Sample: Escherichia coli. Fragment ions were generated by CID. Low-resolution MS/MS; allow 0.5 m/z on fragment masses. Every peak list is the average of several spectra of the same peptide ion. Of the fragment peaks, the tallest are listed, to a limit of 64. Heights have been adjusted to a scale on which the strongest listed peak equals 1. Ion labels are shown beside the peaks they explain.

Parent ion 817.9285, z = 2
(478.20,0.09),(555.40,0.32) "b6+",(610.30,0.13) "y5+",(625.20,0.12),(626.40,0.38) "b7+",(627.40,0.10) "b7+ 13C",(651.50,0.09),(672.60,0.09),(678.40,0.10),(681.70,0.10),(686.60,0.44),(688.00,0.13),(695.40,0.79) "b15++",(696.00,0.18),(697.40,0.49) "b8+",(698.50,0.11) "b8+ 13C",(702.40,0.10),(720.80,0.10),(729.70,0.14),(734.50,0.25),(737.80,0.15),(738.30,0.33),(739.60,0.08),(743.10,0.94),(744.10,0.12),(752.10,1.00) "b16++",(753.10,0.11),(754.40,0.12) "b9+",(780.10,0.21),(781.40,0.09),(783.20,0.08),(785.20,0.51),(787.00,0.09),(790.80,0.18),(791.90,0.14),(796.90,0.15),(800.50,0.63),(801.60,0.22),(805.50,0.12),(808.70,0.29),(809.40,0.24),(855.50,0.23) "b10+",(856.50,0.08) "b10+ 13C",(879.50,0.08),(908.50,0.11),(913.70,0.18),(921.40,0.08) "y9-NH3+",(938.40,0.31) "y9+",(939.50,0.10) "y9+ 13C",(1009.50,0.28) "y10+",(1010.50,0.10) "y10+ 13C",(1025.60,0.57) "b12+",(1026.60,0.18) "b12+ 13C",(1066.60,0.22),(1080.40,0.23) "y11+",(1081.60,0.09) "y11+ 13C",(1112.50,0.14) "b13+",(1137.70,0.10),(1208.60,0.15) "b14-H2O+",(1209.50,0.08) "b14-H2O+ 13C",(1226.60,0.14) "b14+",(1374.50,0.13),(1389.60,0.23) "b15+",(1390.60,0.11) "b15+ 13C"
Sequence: KGGVNVAAGTGISNYIN
Probability correct: 99%
PTMs: none
Theoretical neutral mass: 1633.8424 Da
Share of listed intensity explained: 47%
Cleavages seen: 10 of 16
Residues whose order the peaks leave open: K1-V6, G11-I12